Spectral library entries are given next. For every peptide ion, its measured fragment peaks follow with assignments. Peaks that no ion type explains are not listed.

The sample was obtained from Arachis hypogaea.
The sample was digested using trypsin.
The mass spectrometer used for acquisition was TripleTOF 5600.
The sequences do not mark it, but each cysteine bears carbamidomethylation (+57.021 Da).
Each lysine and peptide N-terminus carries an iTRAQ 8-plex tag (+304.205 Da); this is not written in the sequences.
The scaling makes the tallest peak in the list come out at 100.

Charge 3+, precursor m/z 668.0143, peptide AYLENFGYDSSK
136.076(100%) [immonium Y]
305.214(16%) [intact tag]
376.249(94%) [b1]
451.315(53%) [y1]
511.312(25%) [a2]
538.350(62%) [y2]
625.387(38%) [y3]
652.406(42%) [b3]
740.411(46%) [y4]
781.437(58%) [b4]
895.479(82%) [b5]
960.481(28%) [y6]
1042.550(18%) [b6]
1099.574(36%) [b7]
Reliability: 99%